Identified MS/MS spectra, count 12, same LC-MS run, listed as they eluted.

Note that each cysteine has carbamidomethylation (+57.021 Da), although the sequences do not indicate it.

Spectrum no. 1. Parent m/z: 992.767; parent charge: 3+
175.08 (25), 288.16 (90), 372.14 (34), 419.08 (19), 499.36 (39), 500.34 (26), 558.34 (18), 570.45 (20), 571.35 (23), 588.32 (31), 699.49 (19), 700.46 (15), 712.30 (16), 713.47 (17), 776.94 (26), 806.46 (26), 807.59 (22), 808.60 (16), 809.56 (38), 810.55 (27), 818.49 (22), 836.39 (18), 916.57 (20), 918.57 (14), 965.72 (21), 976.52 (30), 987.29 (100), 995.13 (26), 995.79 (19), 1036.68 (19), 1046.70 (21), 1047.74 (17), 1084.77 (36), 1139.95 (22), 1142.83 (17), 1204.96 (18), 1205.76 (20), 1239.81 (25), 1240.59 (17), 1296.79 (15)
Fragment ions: 175.08 = y(1); 499.36 = y(4); 570.45 = y(5); 699.49 = y(6); 836.39 = y(7); 419.08 = y(7)++; 965.72 = y(8); 1036.68 = y(9); 1084.77 = y(20)++; 372.14 = b(4); 809.56 = b(8); 1296.79 = b(13); 713.47 = b(14)++; 1139.95 = b(22)++; 1239.81 = b(24)++; 818.49 = y(7)-H2O
Proposed peptide: RGSAPPQDGEEGDEEEGAEAEHEAPQVR
Confidence: confident
Molecular formula: C119H182N38O52; Bonds covered: 11 of 27; Observed mass: 2975.279 Da

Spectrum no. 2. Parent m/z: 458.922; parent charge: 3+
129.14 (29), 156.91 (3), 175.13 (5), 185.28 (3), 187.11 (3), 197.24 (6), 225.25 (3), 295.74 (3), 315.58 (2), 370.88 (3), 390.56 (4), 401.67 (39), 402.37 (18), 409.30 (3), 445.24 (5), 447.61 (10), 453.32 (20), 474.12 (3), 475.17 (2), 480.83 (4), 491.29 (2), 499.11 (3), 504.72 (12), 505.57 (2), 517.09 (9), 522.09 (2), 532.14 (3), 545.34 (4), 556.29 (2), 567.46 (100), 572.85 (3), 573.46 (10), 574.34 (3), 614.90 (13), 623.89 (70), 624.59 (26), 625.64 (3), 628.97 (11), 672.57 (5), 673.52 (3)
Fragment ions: 175.13 = y(1); 491.29 = y(3); 401.67 = y(6)++; 517.09 = y(8)++; 567.46 = y(9)++; 623.89 = y(10)++; 614.90 = y(10)-H2O++; 573.46 = b(5) or y(4)-NH3; 453.32 = prec-H2O+++
Proposed peptide: KLTDDLVVCRR
Confidence: confident
Molecular formula: C57H103N19O18S; Bonds covered: 6 of 10; Observed mass: 1373.744 Da

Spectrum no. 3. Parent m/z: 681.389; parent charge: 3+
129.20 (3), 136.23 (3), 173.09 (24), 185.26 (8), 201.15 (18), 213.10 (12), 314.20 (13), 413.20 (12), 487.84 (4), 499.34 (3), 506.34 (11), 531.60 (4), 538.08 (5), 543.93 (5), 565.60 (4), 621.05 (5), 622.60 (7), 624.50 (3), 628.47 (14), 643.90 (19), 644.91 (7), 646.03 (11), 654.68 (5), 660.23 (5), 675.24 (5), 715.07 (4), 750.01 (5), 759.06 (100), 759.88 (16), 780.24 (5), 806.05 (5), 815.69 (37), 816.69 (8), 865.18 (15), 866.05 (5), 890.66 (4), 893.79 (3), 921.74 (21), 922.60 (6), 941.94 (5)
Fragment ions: 487.84 = y(8)++; 531.60 = y(9)++; 646.03 = y(11)++; 759.06 = y(13)++; 506.34 = y(13)+++; 815.69 = y(14)++; 865.18 = y(15)++; 921.74 = y(16)++; 201.15 = b(2); 314.20 = b(3); 413.20 = b(4); 628.47 = y(5)-H2O; 750.01 = y(13)-H2O++; 173.09 = a(2)
Proposed peptide: TVIVIPETQSAEKKETLR
Confidence: probable
Molecular formula: C89H156N24O30; Bonds covered: 7 of 17; Observed mass: 2041.145 Da

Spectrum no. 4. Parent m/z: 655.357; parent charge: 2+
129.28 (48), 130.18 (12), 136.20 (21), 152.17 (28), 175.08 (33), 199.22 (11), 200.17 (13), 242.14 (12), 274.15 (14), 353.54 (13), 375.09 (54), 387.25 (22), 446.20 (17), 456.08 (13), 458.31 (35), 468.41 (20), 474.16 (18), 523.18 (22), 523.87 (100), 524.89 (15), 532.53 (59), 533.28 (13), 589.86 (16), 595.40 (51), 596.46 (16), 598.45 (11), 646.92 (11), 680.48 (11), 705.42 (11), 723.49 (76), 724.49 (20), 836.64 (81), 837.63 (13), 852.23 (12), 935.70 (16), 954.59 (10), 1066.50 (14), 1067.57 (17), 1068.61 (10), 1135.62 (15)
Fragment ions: 175.08 = y(1); 274.15 = y(2); 387.25 = y(3); 458.31 = y(4); 595.40 = y(5); 723.49 = y(6); 836.64 = y(7); 935.70 = y(8); 468.41 = y(8)++; 532.53 = y(9)++; 589.86 = y(10)++; 375.09 = b(3); 474.16 = b(4); 1135.62 = b(10); 705.42 = y(6)-H2O; 456.08 = b(4)-H2O; 446.20 = a(4); 596.46 = y(5) isotope; 724.49 = y(6) isotope; 837.63 = y(7) isotope
Proposed peptide: MDQVLQHALVR
Confidence: confident
Molecular formula: C56H96N18O16S; Bonds covered: 10 of 10; Observed mass: 1308.699 Da

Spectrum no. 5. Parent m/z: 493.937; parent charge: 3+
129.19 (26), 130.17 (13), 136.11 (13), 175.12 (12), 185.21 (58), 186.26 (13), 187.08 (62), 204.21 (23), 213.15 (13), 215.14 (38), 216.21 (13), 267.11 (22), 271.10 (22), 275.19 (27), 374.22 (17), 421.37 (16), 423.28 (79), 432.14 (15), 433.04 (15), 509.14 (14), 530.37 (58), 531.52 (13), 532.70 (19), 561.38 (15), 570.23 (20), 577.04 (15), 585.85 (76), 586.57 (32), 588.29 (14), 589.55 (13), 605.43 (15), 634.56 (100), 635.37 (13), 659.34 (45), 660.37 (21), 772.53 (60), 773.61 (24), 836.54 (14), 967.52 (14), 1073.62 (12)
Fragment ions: 204.21 = y(2); 432.14 = y(4); 1073.62 = y(9); 585.85 = y(10)++; 634.56 = y(11)++; 423.28 = y(11)+++; 213.15 = b(2); 836.54 = b(7); 129.19 = y(1)-H2O; 187.08 = y(2)-NH3; 577.04 = y(10)-H2O++; 185.21 = a(2)
Proposed peptide: VLPPSWRPDVEGK
Confidence: confident
Molecular formula: C68H106N18O19; Bonds covered: 6 of 12; Observed mass: 1478.789 Da

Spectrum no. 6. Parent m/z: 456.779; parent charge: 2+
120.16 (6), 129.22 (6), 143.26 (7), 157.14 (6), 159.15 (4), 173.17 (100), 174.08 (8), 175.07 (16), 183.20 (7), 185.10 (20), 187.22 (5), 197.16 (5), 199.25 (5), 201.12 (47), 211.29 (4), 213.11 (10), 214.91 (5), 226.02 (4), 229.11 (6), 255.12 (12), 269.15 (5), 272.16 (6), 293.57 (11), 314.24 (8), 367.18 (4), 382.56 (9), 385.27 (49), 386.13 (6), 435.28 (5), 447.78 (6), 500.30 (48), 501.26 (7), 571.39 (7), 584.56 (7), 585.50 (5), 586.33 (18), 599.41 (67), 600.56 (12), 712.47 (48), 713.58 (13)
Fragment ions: 175.07 = y(1); 272.16 = y(2); 385.27 = y(3); 500.30 = y(4); 599.41 = y(5); 712.47 = y(6); 201.12 = b(2); 314.24 = b(3); 157.14 = y(1)-H2O; 255.12 = y(2)-NH3; 367.18 = y(3)-H2O; 183.20 = b(2)-H2O; 173.17 = a(2); 447.78 = prec-H2O++; 386.13 = y(3) isotope; 501.26 = y(4) isotope; 600.56 = y(5) isotope; 713.58 = y(6) isotope
Proposed peptide: SLIVDLPR
Confidence: confident
Molecular formula: C41H73N11O12; Bonds covered: 6 of 7; Observed mass: 911.543 Da

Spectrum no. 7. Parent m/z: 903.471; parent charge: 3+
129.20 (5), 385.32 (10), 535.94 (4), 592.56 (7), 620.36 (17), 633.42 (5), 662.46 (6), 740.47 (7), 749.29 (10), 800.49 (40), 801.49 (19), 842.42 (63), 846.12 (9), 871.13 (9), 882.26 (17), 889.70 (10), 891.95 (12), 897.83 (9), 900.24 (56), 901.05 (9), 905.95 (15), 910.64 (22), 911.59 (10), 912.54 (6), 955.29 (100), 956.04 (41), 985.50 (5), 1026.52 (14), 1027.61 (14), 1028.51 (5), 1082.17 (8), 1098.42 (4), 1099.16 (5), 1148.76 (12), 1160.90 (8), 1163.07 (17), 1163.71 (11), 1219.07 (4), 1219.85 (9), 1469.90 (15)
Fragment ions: 385.32 = y(3); 740.47 = y(6); 910.64 = y(8); 1469.90 = y(13); 955.29 = y(17)++; 800.49 = b(8); 1026.52 = b(10); 620.36 = b(12)++; 900.24 = b(17)++; 985.50 = b(19)++; 1098.42 = b(21)++; 1163.07 = b(22)++; 129.20 = a(2); 842.42 = y(15)++ or b(16)++; 801.49 = b(8) isotope; 911.59 = y(8) isotope
Proposed peptide: GVVTTARDPEGRPTVFDGLPEELPR
Confidence: probable
Molecular formula: C118H190N34O39; Bonds covered: 7 of 24; Observed mass: 2707.391 Da

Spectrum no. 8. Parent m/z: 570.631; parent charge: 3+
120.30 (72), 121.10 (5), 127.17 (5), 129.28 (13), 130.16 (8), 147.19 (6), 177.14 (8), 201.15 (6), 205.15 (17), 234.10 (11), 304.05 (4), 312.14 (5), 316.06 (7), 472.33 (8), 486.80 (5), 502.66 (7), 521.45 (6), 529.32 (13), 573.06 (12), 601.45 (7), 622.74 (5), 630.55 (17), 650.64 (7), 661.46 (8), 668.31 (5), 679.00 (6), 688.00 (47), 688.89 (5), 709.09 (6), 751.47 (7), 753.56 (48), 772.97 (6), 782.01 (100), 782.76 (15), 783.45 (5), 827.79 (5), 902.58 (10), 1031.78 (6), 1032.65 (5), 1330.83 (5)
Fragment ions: 147.19 = y(1); 234.10 = y(2); 661.46 = y(6); 902.58 = y(8); 573.06 = y(10)++; 630.55 = y(11)++; 688.00 = y(12)++; 753.56 = y(13)++; 502.66 = y(13)+++; 782.01 = y(14)++; 205.15 = b(2); 782.76 = b(14)++; 679.00 = y(12)-H2O++; 772.97 = y(14)-H2O++; 177.14 = a(2); 120.30 = F immonium
Proposed peptide: FGMDDLEKLKEAVSK
Confidence: confident
Molecular formula: C75H124N18O25S; Bonds covered: 9 of 14; Observed mass: 1708.871 Da

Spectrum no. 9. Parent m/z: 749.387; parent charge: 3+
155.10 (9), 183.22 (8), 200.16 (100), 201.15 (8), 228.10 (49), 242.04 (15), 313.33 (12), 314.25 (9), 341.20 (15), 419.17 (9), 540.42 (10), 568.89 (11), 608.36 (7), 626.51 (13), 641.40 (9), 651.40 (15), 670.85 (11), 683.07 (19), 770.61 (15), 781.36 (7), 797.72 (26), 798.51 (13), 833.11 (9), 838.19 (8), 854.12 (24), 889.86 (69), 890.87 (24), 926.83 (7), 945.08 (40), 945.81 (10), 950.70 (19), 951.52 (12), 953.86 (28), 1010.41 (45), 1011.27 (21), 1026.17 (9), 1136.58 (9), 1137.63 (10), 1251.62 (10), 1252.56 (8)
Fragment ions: 419.17 = y(3); 651.40 = y(5); 950.70 = y(8); 1136.58 = y(9); 568.89 = y(9)++; 1251.62 = y(10); 626.51 = y(10)++; 683.07 = y(11)++; 797.72 = y(13)++; 854.12 = y(14)++; 889.86 = y(15)++; 953.86 = y(16)++; 1010.41 = y(17)++; 228.10 = b(2); 341.20 = b(3); 540.42 = b(5); 200.16 = a(2); 313.33 = a(3); 951.52 = y(8) isotope; 1252.56 = y(10) isotope
Proposed peptide: NIIQALNDLDWGNKTMMIR
Confidence: confident
Molecular formula: C97H160N28O29S2; Bonds covered: 11 of 18; Observed mass: 2245.139 Da

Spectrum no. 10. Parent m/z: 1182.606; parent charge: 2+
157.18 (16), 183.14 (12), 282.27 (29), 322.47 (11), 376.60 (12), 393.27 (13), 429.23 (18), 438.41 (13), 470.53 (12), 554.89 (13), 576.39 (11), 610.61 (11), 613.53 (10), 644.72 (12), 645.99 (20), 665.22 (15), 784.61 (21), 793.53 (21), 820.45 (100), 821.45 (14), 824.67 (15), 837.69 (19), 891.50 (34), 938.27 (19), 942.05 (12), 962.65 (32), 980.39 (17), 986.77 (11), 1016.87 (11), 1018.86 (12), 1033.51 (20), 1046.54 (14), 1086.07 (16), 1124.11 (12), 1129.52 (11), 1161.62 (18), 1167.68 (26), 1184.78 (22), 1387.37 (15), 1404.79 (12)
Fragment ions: 393.27 = y(3); 820.45 = y(7); 891.50 = y(8); 962.65 = y(9); 1033.51 = y(10); 645.99 = y(12)++; 1404.79 = y(13); 613.53 = b(6); 1184.78 = b(11)-H2O; 438.41 = a(5); 157.18 = a(2) or y(1)-H2O; 821.45 = y(7) isotope
Proposed peptide: AIAPLFFSINQEAAAPNTDAFR
Confidence: probable
Molecular formula: C108H162N28O32; Bonds covered: 8 of 21; Observed mass: 2363.197 Da

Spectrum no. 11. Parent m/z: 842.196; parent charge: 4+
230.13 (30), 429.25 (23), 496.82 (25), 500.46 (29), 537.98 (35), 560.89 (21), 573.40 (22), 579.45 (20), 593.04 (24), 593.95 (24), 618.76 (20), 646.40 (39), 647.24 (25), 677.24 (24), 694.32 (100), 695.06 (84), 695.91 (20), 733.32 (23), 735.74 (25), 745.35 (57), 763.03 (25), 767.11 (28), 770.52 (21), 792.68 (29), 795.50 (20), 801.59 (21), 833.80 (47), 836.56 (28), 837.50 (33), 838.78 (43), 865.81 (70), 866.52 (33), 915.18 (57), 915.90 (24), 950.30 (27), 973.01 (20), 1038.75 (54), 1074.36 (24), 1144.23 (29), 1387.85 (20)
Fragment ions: 837.50 = y(6); 1387.85 = y(11); 694.32 = y(11)++; 745.35 = y(12)++; 801.59 = y(13)++; 865.81 = y(15)++; 915.18 = y(16)++; 792.68 = y(21)+++; 677.24 = b(6); 646.40 = b(12)++; 1038.75 = b(20)++
Proposed peptide: LLSHLLNVTTQAMDVGALTPPLWGFEEREK
Confidence: probable
Molecular formula: C152H241N39O45S; Bonds covered: 10 of 29; Observed mass: 3364.755 Da

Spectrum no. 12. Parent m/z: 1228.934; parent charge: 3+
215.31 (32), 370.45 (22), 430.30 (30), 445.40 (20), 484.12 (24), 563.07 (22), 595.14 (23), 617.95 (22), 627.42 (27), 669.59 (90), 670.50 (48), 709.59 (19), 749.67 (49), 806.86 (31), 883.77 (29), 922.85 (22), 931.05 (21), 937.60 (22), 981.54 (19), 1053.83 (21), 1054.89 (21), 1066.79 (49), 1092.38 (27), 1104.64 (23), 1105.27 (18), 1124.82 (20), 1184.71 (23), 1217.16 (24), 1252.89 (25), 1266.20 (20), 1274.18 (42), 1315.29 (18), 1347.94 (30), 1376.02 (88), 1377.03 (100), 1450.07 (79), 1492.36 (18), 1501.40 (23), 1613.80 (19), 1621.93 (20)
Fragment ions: 669.59 = y(6); 883.77 = y(8); 1053.83 = y(10); 1124.82 = y(11); 563.07 = y(11)++; 1252.89 = y(12); 806.86 = y(15)++; 937.60 = y(17)++; 1066.79 = y(19)++; 1376.02 = y(25)++; 215.31 = b(2); 670.50 = y(6) isotope
Proposed peptide: ITDNGGETFGFNAQTEEYVDMIQAGIVDPAKVVR
Confidence: probable
Molecular formula: C161H250N42O55S; Bonds covered: 10 of 33; Observed mass: 3683.780 Da

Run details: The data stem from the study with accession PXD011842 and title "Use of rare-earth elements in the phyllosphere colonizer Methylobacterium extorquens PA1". In terms of species, the sample is from Methylorubrum extorquens PA1. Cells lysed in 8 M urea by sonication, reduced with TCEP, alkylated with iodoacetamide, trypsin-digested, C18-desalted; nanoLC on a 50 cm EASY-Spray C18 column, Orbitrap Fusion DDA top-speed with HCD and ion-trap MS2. Sample conditions: strain: PA1; material: bacterial cells. Enzyme used for proteolysis: trypsin. MS2 spectra: HCD, acquired on Orbitrap Fusion. Low-resolution MS/MS; allow 0.5 m/z on fragment masses.